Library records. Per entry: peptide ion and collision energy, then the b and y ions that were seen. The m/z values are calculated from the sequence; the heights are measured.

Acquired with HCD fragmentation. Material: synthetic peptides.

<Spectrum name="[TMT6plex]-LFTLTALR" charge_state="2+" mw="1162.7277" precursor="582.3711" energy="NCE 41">
<productMz>175.1190 288.2030 343.2543 359.2401 460.2878 490.3227 591.3704 674.4196 704.4544 805.5021 821.4880 876.5392</productMz>
<RelativeIntensity>100 7 40 9 9 29 62 15 40 43 40 19</RelativeIntensity>
<ann>"y1" "y2" "b1" "y3" "y4" "b2" "b3" "y6" "b4" "b5" "y7" "b6"</ann>
</Spectrum>

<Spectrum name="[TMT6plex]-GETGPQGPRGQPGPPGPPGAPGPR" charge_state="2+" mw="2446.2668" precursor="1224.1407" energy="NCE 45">
<productMz>175.1190 272.1717 287.1917 416.2343 426.2459 497.2831 517.2819 574.3034 651.3573 724.8758 748.4100 773.4022 799.4147 850.4393 856.4362 902.4843 999.5370 1109.5901 1153.6113 1166.6116 1338.6913 1448.7444</productMz>
<RelativeIntensity>25 14 32 70 70 15 44 96 14 18 41 14 60 18 51 33 23 15 100 20 29 14</RelativeIntensity>
<ann>"y1" "y2" "b1" "b2" "y4" "y5" "b3" "b4" "y7" "b13^2" "y8" "b14^2" "b6" "b16^2" "b7" "y10" "y11" "b9" "y13" "b10" "y15" "b13"</ann>
</Spectrum>

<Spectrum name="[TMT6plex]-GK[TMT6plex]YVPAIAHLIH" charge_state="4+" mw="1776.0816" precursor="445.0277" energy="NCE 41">
<productMz>156.0768 260.1555 269.1608 287.1917 295.6741 322.7284 382.2449 404.2601 453.7943 502.3207 519.3038 537.8392 590.3409 594.3813 629.8998 807.5129 906.5813</productMz>
<RelativeIntensity>43 9 12 2 2 16 5 55 100 6 3 39 3 7 4 2 3</RelativeIntensity>
<ann>"y1" "y4^2" "y2" "b1" "y5^2" "b2^2" "y3" "b3^2" "b4^2" "b5^2" "y4" "b6^2" "y5" "b7^2" "b8^2" "b3" "b4"</ann>
</Spectrum>

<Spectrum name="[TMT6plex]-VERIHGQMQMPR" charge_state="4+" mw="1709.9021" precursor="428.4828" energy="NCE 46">
<productMz>136.5895 175.1190 272.1717 288.8466 307.6948 307.8538 329.2386 364.2368 403.2122 432.7663 458.2812 461.2770 525.3063 531.2708 590.8265 614.3823 662.3113 727.4664 921.5468</productMz>
<RelativeIntensity>3 75 63 11 100 2 22 11 26 23 28 35 19 17 1 8 6 4 3</RelativeIntensity>
<ann>"y2^2" "y1" "y2" "b5^3" "b3^2" "b6^3" "b1" "b4^2" "y3" "b5^2" "b2" "b6^2" "b7^2" "y4" "b8^2" "b3" "y5" "b4" "b6"</ann>
</Spectrum>

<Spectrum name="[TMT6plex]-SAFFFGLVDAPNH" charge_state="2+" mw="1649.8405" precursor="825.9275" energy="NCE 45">
<productMz>156.0768 270.1197 317.2022 367.1725 388.2393 438.2096 535.3077 682.3762 829.4446 886.4661 999.5501 1098.6185 1213.6455</productMz>
<RelativeIntensity>100 20 36 17 67 4 82 59 19 47 8 1 4</RelativeIntensity>
<ann>"y1" "y2" "b1" "y3" "b2" "y4" "b3" "b4" "b5" "b6" "b7" "b8" "b9"</ann>
</Spectrum>

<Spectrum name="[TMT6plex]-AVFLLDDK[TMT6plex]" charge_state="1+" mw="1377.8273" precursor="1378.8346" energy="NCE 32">
<productMz>301.2073 376.2757 400.2757 491.3027 547.3442 606.3297 660.4282 719.4137 773.5123 832.4977 888.5392 979.5662 1003.5662 1078.6345</productMz>
<RelativeIntensity>22 100 35 64 54 24 61 23 30 16 33 24 35 15</RelativeIntensity>
<ann>"b1" "y1" "b2" "y2" "b3" "y3" "b4" "y4" "b5" "y5" "b6" "y6" "b7" "y7"</ann>
</Spectrum>

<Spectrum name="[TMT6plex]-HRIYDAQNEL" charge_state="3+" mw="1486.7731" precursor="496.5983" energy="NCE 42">
<productMz>132.1019 262.1688 318.7108 367.2291 400.2425 457.7559 493.2745 523.3303 557.3038 614.3253 799.4776 914.5046 985.5417 1113.6002</productMz>
<RelativeIntensity>14 7 3 3 5 100 18 2 22 15 1 8 4 2</RelativeIntensity>
<ann>"y1" "b2^2" "b3^2" "b1" "b4^2" "b5^2" "b6^2" "b2" "b7^2" "b8^2" "b4" "b5" "b6" "b7"</ann>
</Spectrum>

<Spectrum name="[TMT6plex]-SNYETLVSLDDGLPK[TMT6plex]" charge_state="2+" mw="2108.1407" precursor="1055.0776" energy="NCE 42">
<productMz>317.2022 376.2757 431.2452 473.3285 586.4125 594.3085 643.4340 723.3511 758.4610 824.3987 873.4879 937.4828 1036.5513 1123.5833</productMz>
<RelativeIntensity>24 22 29 100 3 15 11 30 3 27 1 14 5 2</RelativeIntensity>
<ann>"b1" "y1" "b2" "y2" "y3" "b3" "y4" "b4" "y5" "b5" "y6" "b6" "b7" "b8"</ann>
</Spectrum>

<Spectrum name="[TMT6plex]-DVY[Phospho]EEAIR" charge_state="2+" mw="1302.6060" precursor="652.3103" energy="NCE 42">
<productMz>175.1190 288.2030 345.1971 359.2401 444.2656 488.2827 617.3253 687.2952 816.3378 860.3550 945.3804 959.4234 1016.4175 1129.5016</productMz>
<RelativeIntensity>100 16 53 36 28 22 6 24 33 6 44 26 21 8</RelativeIntensity>
<ann>"y1" "y2" "b1" "y3" "b2" "y4" "y5" "b3" "b4" "y6" "b5" "y7" "b6" "b7"</ann>
</Spectrum>

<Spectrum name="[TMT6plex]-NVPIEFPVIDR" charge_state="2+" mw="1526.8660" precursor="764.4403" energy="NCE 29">
<productMz>175.1190 290.1459 344.2131 443.2816 540.3343 599.3511 653.4184 746.4196 782.4610 875.4622 929.5294 988.5462 1085.5990 1125.6505 1184.6674 1238.7346 1353.7616</productMz>
<RelativeIntensity>50 2 35 90 2 7 5 27 24 3 20 3 100 5 18 2 30</RelativeIntensity>
<ann>"y1" "y2" "b1" "b2" "b3" "y5" "b4" "y6" "b5" "y7" "b6" "y8" "y9" "b8" "y10" "b9" "b10"</ann>
</Spectrum>

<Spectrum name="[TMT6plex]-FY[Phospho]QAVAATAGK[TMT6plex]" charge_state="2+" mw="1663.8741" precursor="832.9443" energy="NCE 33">
<productMz>376.2757 377.2386 433.2972 504.3343 605.3820 620.2683 676.4191 747.4562 748.3268 819.3640 846.5247 917.5618 918.4324 989.4695 1045.6204 1060.5066 1288.6500 1289.6129</productMz>
<RelativeIntensity>63 42 58 40 57 29 55 100 43 70 36 35 70 50 18 37 11 19</RelativeIntensity>
<ann>"y1" "b1" "y2" "y3" "y4" "b2" "y5" "y6" "b3" "b4" "y7" "y8" "b5" "b6" "y9" "b7" "y10" "b10"</ann>
</Spectrum>

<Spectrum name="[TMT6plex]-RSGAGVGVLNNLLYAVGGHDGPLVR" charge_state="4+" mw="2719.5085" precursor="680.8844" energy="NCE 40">
<productMz>175.1190 274.1874 329.6953 379.2296 397.2194 407.7403 425.7301 454.2408 457.2745 484.3242 503.7751 513.8165 539.2936 541.3456 570.8380 620.8253 627.8594 656.3726 658.3834 684.4015 740.9435 757.4518 793.4315 814.4733 822.4752 850.4530 857.9937 907.4744 913.5417 1006.5428 1026.6257 1077.5800 1140.6687 1240.6433 1254.7115 1353.7274</productMz>
<RelativeIntensity>8 1 1 1 5 9 2 5 31 3 3 24 2 48 52 1 100 10 1 36 15 1 3 6 4 5 2 26 6 12 3 13 2 14 3 3</RelativeIntensity>
<ann>"y1" "y2" "b5^2" "b6^2" "y7^2" "b7^2" "y8^2" "y9^2" "b8^2" "y4" "y10^2" "b9^2" "y11^2" "y5" "b10^2" "y12^2" "b11^2" "y6" "b5" "b12^2" "b13^2" "b6" "y7" "b7" "b14^2" "y8" "b15^2" "y9" "b8" "y10" "b9" "y11" "b10" "y12" "b11" "y13"</ann>
</Spectrum>

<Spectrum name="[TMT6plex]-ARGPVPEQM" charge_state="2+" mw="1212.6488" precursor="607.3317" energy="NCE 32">
<productMz>150.0583 278.1169 355.7292 404.2556 407.1595 457.3084 468.7769 504.2122 514.3299 532.8062 710.4510 913.4560 936.5464 1064.6050</productMz>
<RelativeIntensity>7 20 27 13 3 8 98 67 4 100 80 5 46 7</RelativeIntensity>
<ann>"y1" "y2" "b5^2" "b6^2" "y3" "b2" "b7^2" "y4" "b3" "b8^2" "b5" "y8" "b7" "b8"</ann>
</Spectrum>

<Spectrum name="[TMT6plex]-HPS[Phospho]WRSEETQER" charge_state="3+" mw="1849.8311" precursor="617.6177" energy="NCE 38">
<productMz>175.1190 184.1182 304.1616 367.2291 432.2201 517.7467 533.2678 610.7864 659.7926 662.3104 791.3530 878.3850</productMz>
<RelativeIntensity>83 2 4 100 5 6 26 55 8 17 12 23</RelativeIntensity>
<ann>"y1" "b1^2" "y2" "b1" "y3" "y8^2" "y4" "y9^2" "b8^2" "y5" "y6" "y7"</ann>
</Spectrum>